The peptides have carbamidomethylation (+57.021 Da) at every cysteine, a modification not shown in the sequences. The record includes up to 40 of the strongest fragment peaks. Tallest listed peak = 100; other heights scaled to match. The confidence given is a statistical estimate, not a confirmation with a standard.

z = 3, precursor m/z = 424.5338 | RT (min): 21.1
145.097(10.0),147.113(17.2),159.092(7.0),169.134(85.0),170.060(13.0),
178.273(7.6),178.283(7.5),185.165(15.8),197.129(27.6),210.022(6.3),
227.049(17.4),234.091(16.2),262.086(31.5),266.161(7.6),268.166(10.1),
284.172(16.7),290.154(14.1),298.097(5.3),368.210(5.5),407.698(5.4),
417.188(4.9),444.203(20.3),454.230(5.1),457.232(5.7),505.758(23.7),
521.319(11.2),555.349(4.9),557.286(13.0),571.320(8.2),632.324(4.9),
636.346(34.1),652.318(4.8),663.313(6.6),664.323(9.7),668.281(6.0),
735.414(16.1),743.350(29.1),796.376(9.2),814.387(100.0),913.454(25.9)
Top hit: TCPVAGEICHK - firm
Calculated monoisotopic mass: 1270.5798 Da
Error: -0.2 ppm
Protein's organism: Homo sapiens
Ion assignments: y1 147.113, int. PV-CO 169.134, int. PV 197.129, a2 234.091, b2 262.086, y2-H2O 266.161, int. PVA 268.166, y2 284.172, int. CH 298.097, y7^2 407.698, y3 444.203, int. PVAGE 454.230, y8^2 457.232, y9^2 505.758, y4 557.286, y6 743.350, y7-H2O 796.376, y7 814.387, y8 913.454

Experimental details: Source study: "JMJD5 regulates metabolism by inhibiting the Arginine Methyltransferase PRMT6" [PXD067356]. The study covers Homo sapiens and Mus musculus. Recorded for this sample: genotype: JMJD5 catalytically dead mutant. Proteolysis was carried out with trypsin. For these measurements the instrument was Orbitrap Fusion Lumos and fragmentation was done by HCD.